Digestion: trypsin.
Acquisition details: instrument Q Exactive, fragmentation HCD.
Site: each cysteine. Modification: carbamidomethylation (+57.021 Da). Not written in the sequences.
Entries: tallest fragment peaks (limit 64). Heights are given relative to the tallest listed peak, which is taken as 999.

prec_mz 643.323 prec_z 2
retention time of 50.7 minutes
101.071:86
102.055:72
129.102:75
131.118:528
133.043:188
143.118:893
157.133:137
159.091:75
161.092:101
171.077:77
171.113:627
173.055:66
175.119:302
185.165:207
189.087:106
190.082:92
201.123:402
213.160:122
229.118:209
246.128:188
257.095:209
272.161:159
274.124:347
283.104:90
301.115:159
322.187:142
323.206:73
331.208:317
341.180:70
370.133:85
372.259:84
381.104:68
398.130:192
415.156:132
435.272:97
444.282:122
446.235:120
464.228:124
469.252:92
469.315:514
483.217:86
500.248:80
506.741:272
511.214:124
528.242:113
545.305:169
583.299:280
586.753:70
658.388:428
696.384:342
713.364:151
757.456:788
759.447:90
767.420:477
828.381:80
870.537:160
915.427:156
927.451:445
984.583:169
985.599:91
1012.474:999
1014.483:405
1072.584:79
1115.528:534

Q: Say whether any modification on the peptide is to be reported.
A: No modifications to list.

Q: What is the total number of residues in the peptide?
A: Peptide length = 11 residues.

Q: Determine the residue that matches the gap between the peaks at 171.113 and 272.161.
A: The gap amounts to 101.048; the matching residue is threonine (T) at residue mass 101.048.

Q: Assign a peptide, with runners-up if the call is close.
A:
#1 AVTSCALNFFR [99%]

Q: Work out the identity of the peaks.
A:
a2 143.118
b2 171.113
y9 1115.528
y6 767.420
y7 927.451
y8 1014.483
y5 696.384
y1 175.119
y4 583.299
immonium C(cam) 133.043
b3 272.161
y2 322.187
y7^2 464.228
y3 469.252
b4-H2O 341.180
Likely interfering peptide: LCPSDYDLFR (2+, m/z 643.30): b2 274.124, y3 435.272, y5 713.364, y7 915.427, y8 1012.474